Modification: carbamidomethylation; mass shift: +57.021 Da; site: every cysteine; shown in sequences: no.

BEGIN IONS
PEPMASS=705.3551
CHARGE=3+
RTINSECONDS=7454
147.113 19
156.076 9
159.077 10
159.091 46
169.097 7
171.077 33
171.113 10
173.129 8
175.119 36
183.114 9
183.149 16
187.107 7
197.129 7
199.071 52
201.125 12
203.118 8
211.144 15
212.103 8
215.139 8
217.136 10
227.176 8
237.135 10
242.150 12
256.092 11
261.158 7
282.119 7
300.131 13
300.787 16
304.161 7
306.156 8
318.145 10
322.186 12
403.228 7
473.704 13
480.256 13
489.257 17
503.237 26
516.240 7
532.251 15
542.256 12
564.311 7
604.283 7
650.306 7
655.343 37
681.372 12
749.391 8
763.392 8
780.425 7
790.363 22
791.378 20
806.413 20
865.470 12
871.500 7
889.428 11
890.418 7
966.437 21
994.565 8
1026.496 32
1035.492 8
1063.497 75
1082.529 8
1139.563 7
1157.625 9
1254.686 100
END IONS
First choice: LPSSAAQPLWPCGGQIEFR [very high, 99%]
Modified residues: only the fixed ones | Precursor error: +0.9 ppm | Matched intensity: 33% | Cleavages seen: 10 of 18 | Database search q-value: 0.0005 | Taxon: Rattus norvegicus | Order taken from the database: L1-P2, S3-Q7, P8-L9, G14-Q15, I16-E17
Labelled peaks: imm(W) (159.091), y1 (175.119), a2 (183.149), b2 (211.144), y2 (322.186), y9^2 (532.251), internal PSSAAQ (542.256), y4 (564.311), b7 (655.343), y6 (749.391), y7 (806.413), b9 (865.470), y8 (966.437), y9 (1063.497)

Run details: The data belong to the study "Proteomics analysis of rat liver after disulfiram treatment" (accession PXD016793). Species: Rattus norvegicus. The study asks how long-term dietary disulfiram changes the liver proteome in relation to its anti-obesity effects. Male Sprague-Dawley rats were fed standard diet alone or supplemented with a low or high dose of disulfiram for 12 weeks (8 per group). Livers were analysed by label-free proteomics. The sample: strain: Sprague-Dawley; material: liver; treatment: none (standard diet alone); dose: 0 mg/kg body weight; medium: standard diet; time: 12 weeks. The sample was digested using trypsin. Precursors were fragmented using HCD; instrument: Q Exactive.